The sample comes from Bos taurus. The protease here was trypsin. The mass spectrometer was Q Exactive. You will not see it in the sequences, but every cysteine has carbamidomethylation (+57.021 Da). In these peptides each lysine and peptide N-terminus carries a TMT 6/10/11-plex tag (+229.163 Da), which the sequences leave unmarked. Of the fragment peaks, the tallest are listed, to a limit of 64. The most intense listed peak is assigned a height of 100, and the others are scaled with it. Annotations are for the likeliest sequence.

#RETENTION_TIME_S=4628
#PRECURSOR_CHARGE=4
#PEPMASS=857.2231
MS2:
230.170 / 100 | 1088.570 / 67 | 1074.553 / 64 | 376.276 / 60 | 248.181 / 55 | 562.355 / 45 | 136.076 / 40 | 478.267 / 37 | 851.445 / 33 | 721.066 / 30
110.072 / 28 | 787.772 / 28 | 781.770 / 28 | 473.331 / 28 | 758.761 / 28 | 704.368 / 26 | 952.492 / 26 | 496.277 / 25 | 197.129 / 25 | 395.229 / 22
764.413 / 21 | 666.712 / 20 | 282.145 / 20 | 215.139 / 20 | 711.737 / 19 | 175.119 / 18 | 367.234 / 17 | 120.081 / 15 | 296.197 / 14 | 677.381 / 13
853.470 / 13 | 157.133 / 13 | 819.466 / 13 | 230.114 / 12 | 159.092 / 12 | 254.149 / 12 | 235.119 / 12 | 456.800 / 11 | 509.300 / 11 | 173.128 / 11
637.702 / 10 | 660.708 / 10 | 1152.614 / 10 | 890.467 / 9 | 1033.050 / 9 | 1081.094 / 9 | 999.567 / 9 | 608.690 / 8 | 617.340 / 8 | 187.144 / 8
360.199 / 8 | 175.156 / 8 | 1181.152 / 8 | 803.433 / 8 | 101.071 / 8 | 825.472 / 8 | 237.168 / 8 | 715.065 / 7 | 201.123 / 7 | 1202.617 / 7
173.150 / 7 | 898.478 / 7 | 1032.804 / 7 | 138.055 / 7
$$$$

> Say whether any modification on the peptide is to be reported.
No, nothing to report.

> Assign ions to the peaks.
immonium Q at 101.071; immonium Y at 136.076; immonium W at 159.092; internal-AAS at 230.114; cleaved tag at 230.170; y1 at 376.276; y2 at 562.355; b11^3 at 608.690; b12^3 at 637.702; b13^3 at 666.712; y3 at 677.381; b14^3 at 721.066; b15^3 at 758.761; y4 at 764.413; b16^3 at 787.772; b17^3 at 825.472; y5 at 851.445; y6 at 952.492; b13^2 at 999.567; b14^2 at 1081.094; y8 at 1152.614; b16^2 at 1181.152

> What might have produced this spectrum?
ASKQSNSKYAASSYLSLTSSDWK
P(correct): 99%